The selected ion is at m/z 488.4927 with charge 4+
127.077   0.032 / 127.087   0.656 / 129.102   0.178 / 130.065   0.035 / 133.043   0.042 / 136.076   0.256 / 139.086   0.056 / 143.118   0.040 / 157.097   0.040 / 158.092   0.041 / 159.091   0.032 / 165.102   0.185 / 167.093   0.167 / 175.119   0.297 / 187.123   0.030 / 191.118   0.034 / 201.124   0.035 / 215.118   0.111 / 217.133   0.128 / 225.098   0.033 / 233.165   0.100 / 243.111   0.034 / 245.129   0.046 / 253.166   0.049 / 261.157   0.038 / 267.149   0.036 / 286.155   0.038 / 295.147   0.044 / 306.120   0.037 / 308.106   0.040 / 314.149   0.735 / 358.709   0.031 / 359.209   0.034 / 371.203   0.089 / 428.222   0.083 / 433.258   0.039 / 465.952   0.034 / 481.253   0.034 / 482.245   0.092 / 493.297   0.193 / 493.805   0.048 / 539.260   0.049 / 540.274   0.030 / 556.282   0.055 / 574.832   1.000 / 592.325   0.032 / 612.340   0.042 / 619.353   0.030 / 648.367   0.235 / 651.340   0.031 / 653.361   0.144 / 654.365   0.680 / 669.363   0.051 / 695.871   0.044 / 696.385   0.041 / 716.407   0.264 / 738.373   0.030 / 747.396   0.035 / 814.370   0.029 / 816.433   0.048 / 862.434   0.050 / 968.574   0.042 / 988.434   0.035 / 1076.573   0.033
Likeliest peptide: FC[Carbamidomethyl]ADHPFLFFIQH[Carbamidomethyl]SK, 40%
Observed mass: 1949.942 Da
What each peak is: 428.22: y3 +H[Carbamidomethyl]SK, 556.28: y4 +Q, 669.36: y5 +I, 816.43: y6 +F, 1076.57: y8 +LF, 612.34: y9^2 +F, 308.11: b2 +FC[Carbamidomethyl], 988.43: b8, 129.10: y1-H2O, 539.26: y4-NH3, 133.04: Imm-C(cam)

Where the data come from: The sample analysed here came from Homo sapiens. Sample details: material: lens fiber cells; extract: urea-insoluble fraction; lens region: inner nucleus. Cleavage enzyme: trypsin. Mass spectrometer: Q Exactive. Fragmentation method: HCD.